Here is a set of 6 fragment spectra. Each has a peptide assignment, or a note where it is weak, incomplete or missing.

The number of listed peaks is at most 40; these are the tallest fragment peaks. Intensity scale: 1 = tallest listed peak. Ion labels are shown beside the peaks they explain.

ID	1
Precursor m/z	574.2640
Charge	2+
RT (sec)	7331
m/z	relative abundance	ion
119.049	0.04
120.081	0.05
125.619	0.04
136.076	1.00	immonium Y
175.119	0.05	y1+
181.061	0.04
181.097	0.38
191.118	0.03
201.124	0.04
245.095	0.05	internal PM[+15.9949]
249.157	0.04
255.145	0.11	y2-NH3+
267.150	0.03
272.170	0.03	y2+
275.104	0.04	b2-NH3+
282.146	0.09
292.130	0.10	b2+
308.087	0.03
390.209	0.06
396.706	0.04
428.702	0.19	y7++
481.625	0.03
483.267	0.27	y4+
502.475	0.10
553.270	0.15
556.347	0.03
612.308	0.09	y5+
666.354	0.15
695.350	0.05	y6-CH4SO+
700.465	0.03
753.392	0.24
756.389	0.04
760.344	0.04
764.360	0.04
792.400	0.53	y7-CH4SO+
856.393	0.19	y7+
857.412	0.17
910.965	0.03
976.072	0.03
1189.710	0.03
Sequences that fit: {"YQPM[+15.9949]EPNPR": "almost certain"}
Protein match: Myeloperoxidase (MPO, P05164) | Protein's organism: Homo sapiens

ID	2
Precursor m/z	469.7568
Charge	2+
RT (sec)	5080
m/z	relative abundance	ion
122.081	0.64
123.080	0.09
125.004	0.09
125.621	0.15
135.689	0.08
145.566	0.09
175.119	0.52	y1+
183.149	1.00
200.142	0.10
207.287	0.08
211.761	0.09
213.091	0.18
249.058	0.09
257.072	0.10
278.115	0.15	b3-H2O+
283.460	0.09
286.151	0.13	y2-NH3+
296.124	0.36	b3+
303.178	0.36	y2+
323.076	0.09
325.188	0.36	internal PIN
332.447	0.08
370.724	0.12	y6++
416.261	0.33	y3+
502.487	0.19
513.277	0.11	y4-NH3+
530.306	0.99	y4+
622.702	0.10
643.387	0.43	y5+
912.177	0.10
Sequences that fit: {"[-17.0265]-QSPINLQR": "almost certain"}
Protein match: Carbonic anhydrase 6 (CA6, P23280) | Protein's organism: Homo sapiens

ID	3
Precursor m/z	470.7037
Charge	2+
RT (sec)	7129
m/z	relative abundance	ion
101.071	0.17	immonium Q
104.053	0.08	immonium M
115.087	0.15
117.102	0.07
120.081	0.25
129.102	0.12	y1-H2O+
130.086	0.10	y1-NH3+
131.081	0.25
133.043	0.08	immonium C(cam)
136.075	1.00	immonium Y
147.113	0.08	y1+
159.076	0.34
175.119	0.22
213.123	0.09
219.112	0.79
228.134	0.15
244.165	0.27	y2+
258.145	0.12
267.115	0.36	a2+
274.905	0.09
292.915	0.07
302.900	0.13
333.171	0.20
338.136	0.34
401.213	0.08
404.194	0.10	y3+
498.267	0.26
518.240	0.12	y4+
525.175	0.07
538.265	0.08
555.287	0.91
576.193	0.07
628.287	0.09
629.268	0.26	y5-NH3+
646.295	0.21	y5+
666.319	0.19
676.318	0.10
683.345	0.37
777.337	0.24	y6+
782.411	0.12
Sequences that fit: {"YMQNC[+57.0215]PK": "almost certain"}
Protein match: Mucin-5B (MUC5B, Q9HC84) | Protein's organism: Homo sapiens
Probable co-eluting peptide: SAVQGPPER [z=2] - b2+ 159.076, y1+ 175.119, b3+ 258.145, y3+ 401.213, y4+ 498.267, y5+ 555.287, y6+ 683.345, y7+ 782.411

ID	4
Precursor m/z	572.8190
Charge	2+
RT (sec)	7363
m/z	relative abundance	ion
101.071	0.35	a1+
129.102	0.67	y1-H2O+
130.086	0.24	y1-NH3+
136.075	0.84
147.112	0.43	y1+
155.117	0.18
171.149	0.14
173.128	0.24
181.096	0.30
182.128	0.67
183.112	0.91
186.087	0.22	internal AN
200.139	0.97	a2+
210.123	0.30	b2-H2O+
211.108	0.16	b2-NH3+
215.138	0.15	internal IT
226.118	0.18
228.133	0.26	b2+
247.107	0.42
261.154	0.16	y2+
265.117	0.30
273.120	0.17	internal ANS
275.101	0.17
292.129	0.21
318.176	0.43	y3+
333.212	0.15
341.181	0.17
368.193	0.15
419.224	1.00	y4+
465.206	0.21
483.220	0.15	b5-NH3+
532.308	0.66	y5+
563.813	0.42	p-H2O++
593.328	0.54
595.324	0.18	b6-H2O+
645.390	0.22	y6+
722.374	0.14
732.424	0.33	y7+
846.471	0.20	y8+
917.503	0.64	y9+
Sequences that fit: {"QVANSIITGNK": "almost certain"}
Protein match: Transmembrane protease serine 11B (TMPRSS11B, Q86T26) | Protein's organism: Homo sapiens

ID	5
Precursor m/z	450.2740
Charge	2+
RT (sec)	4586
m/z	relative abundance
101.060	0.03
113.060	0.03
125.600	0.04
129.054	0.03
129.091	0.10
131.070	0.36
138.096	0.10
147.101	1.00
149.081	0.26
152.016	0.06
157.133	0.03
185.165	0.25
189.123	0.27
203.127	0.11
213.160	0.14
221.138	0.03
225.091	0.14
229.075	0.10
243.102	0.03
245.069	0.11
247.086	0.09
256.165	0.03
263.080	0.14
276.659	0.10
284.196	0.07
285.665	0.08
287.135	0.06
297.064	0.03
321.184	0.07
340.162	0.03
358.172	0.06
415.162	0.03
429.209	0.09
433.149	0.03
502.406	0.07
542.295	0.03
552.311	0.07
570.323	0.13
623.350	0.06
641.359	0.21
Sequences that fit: no reliable match

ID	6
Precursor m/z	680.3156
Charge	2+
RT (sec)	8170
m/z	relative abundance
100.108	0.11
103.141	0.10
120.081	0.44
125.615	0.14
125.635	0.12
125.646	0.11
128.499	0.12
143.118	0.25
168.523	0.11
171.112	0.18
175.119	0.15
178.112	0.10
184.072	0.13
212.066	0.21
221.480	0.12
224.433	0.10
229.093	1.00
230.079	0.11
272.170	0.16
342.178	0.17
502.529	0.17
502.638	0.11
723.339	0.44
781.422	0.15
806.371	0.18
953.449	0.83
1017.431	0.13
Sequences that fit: unidentified

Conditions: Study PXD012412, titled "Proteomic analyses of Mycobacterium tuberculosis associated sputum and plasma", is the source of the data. Organisms in this study: Mycobacterium tuberculosis and Homo sapiens. Proteomic survey of sputum and blood plasma from people with active tuberculosis, latent tuberculosis and healthy individuals, aiming to find biomarkers that distinguish infection outcomes. Enzymatic digestion was performed using trypsin. Note that the data were acquired on Q Exactive with HCD fragmentation.